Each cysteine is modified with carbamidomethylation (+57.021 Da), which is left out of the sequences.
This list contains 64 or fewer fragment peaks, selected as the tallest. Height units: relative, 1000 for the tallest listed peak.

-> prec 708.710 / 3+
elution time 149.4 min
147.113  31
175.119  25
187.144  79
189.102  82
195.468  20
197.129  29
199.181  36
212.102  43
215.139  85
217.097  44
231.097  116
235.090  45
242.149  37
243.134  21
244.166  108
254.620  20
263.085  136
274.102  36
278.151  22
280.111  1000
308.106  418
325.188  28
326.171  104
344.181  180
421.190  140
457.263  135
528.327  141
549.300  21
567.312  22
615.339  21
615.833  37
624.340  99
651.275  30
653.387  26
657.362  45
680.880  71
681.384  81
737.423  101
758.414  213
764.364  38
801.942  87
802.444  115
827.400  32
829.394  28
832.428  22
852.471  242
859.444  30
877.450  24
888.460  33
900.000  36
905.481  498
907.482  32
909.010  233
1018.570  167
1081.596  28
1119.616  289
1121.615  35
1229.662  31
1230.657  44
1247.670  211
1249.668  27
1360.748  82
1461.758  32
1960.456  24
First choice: CFLTELIQTIFTEQRPK, secure
PTMs: only the fixed ones
Calculated monoisotopic mass: 2123.1085 Da
Matched intensity: 86%
Bonds covered: 14 of 16
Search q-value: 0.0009
Species: Nematostella vectensis
Precursor neutral mass: 2123.108 Da
Cleavage: one end was not made by the enzyme
Residues whose order the peaks leave open: C1-F2, Q14-R15
Peaks accounted for:
147.113  31 <y1>
175.119  25 <none>
187.144  79 <LT-28 internal>
189.102  82 <none>
195.468  20 <none>
197.129  29 <LT-18 internal>
199.181  36 <none>
212.102  43 <none>
215.139  85 <LT internal>
217.097  44 <none>
231.097  116 <TE internal>
235.090  45 <none>
242.149  37 <IQ internal>
243.134  21 <EL internal>
244.166  108 <y2>
254.620  20 <none>
263.085  136 <none>
274.102  36 <none>
278.151  22 <none>
280.111  1000 <a2>
308.106  418 <b2>
325.188  28 <none>
326.171  104 <LTE-18 internal>
344.181  180 <LTE internal>
421.190  140 <b3>
457.263  135 <LTEL internal>
528.327  141 <y4>
549.300  21 <none>
567.312  22 <none>
615.339  21 <y10-18^2>
615.833  37 <y10-17^2>
624.340  99 <y10^2>
651.275  30 <b5>
653.387  26 <none>
657.362  45 <y5>
680.880  71 <y11^2>
681.384  81 <y11^2 iso1>
737.423  101 <y12^2>
758.414  213 <y6>
764.364  38 <b6>
801.942  87 <y13^2>
802.444  115 <y13^2 iso1>
827.400  32 <none>
829.394  28 <none>
832.428  22 <none>
852.471  242 <y14^2>
859.444  30 <b7-18>
877.450  24 <b7>
888.460  33 <y7-17>
900.000  36 <y15-18^2>
905.481  498 <y7>
907.482  32 <none>
909.010  233 <y15^2>
1018.570  167 <y8>
1081.596  28 <none>
1119.616  289 <y9>
1121.615  35 <none>
1229.662  31 <y10-18>
1230.657  44 <y10-17>
1247.670  211 <y10>
1249.668  27 <none>
1360.748  82 <y11>
1461.758  32 <none>
1960.456  24 <none>

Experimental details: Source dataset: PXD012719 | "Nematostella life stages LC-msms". Sampled organism(s): Nematostella vectensis. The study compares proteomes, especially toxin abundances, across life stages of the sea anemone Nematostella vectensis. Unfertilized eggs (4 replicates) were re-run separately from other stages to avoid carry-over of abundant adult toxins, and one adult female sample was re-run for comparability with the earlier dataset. Digestion: trypsin. Fragmentation was carried out by HCD, with Q Exactive as the instrument.